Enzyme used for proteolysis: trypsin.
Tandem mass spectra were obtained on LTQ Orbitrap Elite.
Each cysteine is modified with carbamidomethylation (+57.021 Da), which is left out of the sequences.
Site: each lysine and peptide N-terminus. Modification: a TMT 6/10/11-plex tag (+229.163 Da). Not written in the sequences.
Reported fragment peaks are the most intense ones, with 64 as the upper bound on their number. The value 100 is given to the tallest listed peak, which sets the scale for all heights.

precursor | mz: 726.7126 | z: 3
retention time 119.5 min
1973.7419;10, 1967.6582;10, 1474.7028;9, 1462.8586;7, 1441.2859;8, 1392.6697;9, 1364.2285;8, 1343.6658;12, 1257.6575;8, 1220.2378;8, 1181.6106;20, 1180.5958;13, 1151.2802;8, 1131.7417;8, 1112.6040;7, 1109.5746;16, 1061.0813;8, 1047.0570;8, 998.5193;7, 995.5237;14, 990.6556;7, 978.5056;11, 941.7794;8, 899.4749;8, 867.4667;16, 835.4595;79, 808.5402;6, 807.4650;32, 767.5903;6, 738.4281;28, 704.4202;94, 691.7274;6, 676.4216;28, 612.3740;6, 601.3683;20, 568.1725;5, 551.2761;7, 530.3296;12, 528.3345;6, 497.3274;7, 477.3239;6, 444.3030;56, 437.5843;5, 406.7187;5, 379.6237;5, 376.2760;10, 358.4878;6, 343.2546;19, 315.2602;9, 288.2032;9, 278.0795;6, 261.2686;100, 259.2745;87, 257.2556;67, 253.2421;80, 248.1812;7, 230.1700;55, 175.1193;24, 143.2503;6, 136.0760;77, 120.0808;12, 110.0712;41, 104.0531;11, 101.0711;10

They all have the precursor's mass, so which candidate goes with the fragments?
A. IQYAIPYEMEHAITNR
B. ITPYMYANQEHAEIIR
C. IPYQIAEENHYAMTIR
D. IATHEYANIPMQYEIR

The peptide is ITPYMYANQEHAEIIR (B). Count the b and y ions that match: 2 for A, 16 for B, 3 for C and 3 for D.

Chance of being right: 0.99
Fragment matches:
Imm-Q 101.07
Imm-M 104.05
Imm-H 110.07
Imm-Y 136.08
y1 175.12
tag ion 230.17
y2 288.20
a1 315.26
b1 343.25
b2 444.30
y4 530.33
y5 601.37
a4 676.42
b4 704.42
y6 738.43
a5 807.47
b5 835.46
y7 867.47
y8-NH3 978.51
y8 995.52
b6 998.52
y9 1109.57
y10 1180.60
y11 1343.67
y12 1474.70